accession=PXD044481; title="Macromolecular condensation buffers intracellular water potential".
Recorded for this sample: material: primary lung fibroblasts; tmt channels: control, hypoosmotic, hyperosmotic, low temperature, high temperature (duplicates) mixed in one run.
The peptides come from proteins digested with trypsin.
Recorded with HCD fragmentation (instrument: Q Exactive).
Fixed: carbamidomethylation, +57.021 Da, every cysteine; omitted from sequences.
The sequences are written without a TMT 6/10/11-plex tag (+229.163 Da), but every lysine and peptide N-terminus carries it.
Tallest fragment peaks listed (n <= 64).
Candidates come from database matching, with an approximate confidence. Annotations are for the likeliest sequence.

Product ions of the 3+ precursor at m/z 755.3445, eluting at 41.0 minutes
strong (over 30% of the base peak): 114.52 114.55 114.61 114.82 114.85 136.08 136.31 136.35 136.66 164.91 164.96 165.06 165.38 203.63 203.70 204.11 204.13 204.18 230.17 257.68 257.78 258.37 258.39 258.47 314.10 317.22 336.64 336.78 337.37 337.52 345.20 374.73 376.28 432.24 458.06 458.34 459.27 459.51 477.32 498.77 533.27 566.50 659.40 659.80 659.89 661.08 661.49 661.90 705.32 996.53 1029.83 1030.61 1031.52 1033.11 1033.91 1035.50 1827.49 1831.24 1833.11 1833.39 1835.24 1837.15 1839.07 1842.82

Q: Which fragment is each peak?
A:
* 376.28 = y1 +K
* 477.32 = y2 +T
* 317.22 = y3²⁺ +R
* 374.73 = y4²⁺ +D
* 432.24 = y5²⁺ +D
* 533.27 = y7²⁺ +SD
* 345.20 = b1 +D
* 705.32 = b5
* 136.08 = imm Y
* 230.17 = intact tag

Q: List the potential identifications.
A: DASSDSEYDSDDDRTK
Match confidence: 99%
Runners-up: none in contention

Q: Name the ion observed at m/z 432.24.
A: mz=432.24; ion=y5²⁺; description=the last 5 residues (DDRTK), charge 2+

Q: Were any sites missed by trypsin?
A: Number missed: 1, directly after R14.

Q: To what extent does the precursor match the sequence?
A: That is an error of -0.6 ppm, since the calculated m/z is 755.3449.